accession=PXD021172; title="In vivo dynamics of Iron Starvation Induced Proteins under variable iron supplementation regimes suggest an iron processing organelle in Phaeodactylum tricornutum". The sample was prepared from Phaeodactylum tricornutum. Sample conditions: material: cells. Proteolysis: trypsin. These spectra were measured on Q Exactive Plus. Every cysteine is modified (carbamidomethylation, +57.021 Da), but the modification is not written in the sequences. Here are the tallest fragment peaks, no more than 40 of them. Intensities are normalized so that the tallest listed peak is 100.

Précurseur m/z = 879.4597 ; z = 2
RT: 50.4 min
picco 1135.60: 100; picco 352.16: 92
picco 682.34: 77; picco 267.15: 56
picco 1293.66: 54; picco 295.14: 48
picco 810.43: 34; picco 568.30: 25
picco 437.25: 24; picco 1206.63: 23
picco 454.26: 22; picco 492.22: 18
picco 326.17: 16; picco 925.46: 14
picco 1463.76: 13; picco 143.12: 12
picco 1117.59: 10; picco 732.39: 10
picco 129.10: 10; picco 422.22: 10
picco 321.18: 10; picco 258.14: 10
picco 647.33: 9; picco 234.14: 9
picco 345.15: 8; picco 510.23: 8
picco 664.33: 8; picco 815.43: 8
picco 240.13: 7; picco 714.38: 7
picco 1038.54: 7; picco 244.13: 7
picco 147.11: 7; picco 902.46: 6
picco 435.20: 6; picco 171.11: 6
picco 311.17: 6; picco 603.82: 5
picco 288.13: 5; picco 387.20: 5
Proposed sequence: FFGISAPLDKPYTSSK, probability 0.99
Mods: none
Formula: C83H124N18O24
Monoisotopic mass: 1756.9036 Da
Precursor error: +0.7 ppm
Observed mass: 1756.905 Da
Order not shown by the fragments: P11-Y12
What each peak is:
129.10  y1-H2O
143.12  internal-GI-CO
147.11  y1
171.11  internal-GI
234.14  y2
240.13  internal-GIS-H2O
244.13  internal-DK
258.14  internal-GIS
267.15  a2
295.14  b2
321.18  y3
326.17  internal-PLD
352.16  b3
422.22  y4
454.26  internal-PLDK
568.30  y10^2
603.82  y11^2
647.33  y12^2
664.33  y6-H2O
682.34  y6
714.38  internal-PLDKPY
732.39  y14^2
810.43  y7
925.46  y8
1038.54  y9
1117.59  y10-H2O
1135.60  y10
1206.63  y11
1293.66  y12
1463.76  y14